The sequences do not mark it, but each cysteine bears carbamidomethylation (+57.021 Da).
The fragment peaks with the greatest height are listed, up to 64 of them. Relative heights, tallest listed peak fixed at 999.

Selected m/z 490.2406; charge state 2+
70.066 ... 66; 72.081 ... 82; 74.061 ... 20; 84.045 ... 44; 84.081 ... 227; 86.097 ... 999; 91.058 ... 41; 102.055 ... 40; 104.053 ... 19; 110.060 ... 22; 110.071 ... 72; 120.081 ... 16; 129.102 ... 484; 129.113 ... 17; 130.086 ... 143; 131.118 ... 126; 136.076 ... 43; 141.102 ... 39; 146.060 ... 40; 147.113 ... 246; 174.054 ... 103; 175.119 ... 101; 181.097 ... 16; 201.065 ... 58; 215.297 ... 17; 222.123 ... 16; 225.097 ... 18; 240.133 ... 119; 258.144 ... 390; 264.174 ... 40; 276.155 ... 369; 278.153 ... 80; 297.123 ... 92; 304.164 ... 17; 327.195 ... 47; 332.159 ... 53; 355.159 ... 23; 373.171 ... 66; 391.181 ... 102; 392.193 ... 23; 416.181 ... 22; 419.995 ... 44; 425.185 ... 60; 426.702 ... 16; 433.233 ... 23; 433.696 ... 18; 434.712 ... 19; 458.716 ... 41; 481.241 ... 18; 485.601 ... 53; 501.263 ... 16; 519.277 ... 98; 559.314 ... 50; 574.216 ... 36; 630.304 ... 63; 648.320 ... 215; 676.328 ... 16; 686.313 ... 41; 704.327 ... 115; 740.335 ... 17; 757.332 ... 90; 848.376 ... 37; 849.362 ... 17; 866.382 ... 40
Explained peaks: y1 +K (147.113) | y2 +E (276.155) | y3 +D (391.181) | y4 +K (519.277) | y5 +E (648.320) | y6 +W(+31.99) (866.382) | y6++ (433.696) | b2 +LW(+31.99) (332.159) | b5 +EKD (704.327) | y1-H2O (129.102) | y1-NH3 (130.086) | y2-H2O (258.144) | y3-H2O (373.171) | y4-H2O (501.263) | y5-H2O (630.304) | y6-H2O (848.376) | y6-NH3 (849.362) | y6-NH3++ (425.185) | b5-H2O (686.313) | a2 (304.164) | a5 (676.328) | precursor-H2O++ (481.241) | E-H2O immonium (84.045) | K-NH3 immonium (84.081) | L/I immonium (86.097) | E immonium (102.055)
Peptide: LW(+31.99)EKDEK
Match confidence: high, 90%
Mods: dioxidation on W2; Error: +0.8 ppm; Share of listed intensity explained: 69%; Bonds covered: 6 of 6; From protein: Dipeptidyl peptidase 3 (100117644, A0A7M7H393); Location: 766-772; Precursor neutral mass: 978.467 Da; Stretches of unproven order: none

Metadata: Sample source (organism): Nasonia vitripennis. Protein digestion was performed with trypsin. MS instrument: Q Exactive HF.